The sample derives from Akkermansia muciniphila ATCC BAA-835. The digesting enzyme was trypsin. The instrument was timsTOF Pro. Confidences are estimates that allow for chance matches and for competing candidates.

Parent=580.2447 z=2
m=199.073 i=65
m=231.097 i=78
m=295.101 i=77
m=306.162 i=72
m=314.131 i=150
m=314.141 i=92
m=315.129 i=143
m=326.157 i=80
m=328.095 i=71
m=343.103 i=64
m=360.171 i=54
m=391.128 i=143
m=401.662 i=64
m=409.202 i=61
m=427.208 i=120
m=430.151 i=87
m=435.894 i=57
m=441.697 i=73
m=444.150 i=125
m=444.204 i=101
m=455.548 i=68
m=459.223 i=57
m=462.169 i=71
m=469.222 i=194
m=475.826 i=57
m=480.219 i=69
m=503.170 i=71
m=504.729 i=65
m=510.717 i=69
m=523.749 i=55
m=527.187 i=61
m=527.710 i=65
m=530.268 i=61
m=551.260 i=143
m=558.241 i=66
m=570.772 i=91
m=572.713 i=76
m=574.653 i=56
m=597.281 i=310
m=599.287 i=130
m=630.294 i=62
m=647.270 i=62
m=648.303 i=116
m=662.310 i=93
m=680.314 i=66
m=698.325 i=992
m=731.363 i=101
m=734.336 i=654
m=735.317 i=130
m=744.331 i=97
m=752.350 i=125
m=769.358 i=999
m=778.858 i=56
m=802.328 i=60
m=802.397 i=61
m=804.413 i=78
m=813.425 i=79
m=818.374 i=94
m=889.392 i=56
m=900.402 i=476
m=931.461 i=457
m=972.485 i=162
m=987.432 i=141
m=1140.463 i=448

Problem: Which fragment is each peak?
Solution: y2 at 306.162, y3 at 469.222, y4 at 597.281, y5 at 698.325, y6 at 769.358, y7 at 900.402, y8 at 987.432, b4 at 391.128, b5 at 462.169, y5-H2O at 680.314, y6-NH3 at 752.350, y7-H2O++ at 441.697, b5-H2O at 444.150

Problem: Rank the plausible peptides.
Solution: DGSMATQYMR
Confidence in the match: 0.99